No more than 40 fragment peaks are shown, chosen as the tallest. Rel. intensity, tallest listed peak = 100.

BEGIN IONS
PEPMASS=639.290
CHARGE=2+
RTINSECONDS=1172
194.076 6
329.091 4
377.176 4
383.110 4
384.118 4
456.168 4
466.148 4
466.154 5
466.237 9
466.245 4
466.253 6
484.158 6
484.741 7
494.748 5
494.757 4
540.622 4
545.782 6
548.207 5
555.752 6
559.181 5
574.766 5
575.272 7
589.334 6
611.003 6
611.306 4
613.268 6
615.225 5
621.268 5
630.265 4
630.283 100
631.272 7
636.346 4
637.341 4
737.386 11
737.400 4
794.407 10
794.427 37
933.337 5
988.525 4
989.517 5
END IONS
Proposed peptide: EC(cam)GHGTYGAGLR
ID confidence: 0.99
Chemical formula: C52H80N18O18S
Calculated mass: 1276.5619 Da
Matched intensity: 48%
Backbone bonds with an ion: 7 of 11
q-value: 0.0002
Protein match: Large ribosomal subunit protein eL42 (rpl44e, A0ABY6HP30)
Position in protein: 73-84
What each peak is: 329.09 (b3-H2O), 466.15 (b4-H2O), 466.24 (y9++), 484.16 (b4), 494.75 (y10++), 574.77 (y11++), 575.27 (y11++ 13C), 630.28 (prec-H2O++), 636.35 (y6), 737.40 (y7), 794.41 (y8), 933.34 (b9)

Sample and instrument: Sample: Candidatus Lokiarchaeum ossiferum. The sample: material: formaldehyde-crosslinked cell lysate; treatment: anti-Lokiactin antibody pull-down; extract: immunoprecipitation, on-bead digest. Proteolysis: trypsin. For these measurements the instrument was timsTOF HT.